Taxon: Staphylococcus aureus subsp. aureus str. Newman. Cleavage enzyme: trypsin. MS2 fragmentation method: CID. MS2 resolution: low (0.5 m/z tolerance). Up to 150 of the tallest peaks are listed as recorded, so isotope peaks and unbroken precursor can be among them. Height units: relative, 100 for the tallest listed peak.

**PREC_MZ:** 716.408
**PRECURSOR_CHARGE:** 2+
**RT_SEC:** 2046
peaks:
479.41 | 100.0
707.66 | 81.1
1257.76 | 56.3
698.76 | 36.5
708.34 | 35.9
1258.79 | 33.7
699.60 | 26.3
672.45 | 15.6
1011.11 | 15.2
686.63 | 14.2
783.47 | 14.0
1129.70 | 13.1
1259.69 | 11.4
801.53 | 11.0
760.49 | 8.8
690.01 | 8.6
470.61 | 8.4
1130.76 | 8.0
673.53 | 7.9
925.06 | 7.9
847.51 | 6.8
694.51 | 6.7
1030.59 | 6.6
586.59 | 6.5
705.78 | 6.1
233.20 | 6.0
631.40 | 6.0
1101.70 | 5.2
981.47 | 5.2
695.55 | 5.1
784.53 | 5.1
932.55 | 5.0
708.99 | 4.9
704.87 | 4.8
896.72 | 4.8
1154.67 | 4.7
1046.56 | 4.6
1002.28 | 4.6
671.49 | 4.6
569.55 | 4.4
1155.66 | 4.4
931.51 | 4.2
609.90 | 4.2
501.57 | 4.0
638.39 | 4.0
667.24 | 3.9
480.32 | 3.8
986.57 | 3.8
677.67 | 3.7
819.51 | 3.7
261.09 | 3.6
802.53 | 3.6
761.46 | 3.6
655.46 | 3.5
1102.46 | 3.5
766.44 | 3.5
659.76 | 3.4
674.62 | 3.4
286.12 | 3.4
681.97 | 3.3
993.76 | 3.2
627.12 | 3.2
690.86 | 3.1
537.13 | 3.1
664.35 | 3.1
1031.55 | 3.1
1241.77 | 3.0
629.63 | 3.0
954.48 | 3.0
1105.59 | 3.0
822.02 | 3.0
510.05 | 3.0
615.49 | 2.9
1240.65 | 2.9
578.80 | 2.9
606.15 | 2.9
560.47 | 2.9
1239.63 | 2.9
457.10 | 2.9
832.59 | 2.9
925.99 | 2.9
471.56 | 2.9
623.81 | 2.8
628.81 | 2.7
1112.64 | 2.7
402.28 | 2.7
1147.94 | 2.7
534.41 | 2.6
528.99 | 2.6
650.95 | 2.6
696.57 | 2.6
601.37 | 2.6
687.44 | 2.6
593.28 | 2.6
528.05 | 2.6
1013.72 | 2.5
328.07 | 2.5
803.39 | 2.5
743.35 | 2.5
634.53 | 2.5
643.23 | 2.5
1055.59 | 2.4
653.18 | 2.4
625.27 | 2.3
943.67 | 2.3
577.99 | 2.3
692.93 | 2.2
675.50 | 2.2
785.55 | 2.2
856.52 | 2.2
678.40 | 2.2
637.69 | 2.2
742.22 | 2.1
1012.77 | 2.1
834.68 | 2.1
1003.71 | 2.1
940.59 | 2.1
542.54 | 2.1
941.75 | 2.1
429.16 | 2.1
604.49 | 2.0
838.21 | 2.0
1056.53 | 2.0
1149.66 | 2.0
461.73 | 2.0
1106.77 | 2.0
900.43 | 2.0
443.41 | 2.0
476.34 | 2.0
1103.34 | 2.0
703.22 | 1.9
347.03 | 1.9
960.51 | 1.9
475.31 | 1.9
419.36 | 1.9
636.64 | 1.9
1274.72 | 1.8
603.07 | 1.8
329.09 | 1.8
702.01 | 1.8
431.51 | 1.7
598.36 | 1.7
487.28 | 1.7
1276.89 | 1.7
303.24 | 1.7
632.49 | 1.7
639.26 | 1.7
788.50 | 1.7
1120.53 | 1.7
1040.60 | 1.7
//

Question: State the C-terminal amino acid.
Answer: Arginine, i.e. R.

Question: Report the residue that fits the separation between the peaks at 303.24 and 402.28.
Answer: Gap of 99.04 observed, consistent with residue mass 99.07 for valine (V).

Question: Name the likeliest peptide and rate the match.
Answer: FLVDREGNVVKR
Conf.: 99%

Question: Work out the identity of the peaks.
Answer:
mz,ion
303.24,y2
402.28,y3
615.49,y5
672.45,y6
801.53,y7
479.41,y8^2+
631.40,b5
760.49,b6
931.51,b8
1030.59,b9
1129.70,b10
1257.76,b11
655.46,y6-17
783.47,y7-18
940.59,y8-17
470.61,y8-18^2+
1055.59,y9-17
1154.67,y10-17
1112.64,b10-17
233.20,a2
707.66,parent-18^2+
708.34,parent-17^2+
632.49,b5 M+1
673.53,y6 M+1
761.46,b6 M+1
802.53,y7 M+1
1031.55,b9 M+1
1056.53,y9-17 M+1
1130.76,b10 M+1
1258.79,b11 M+1

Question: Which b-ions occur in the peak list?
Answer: b5, b6, b8, b9, b10 and b11.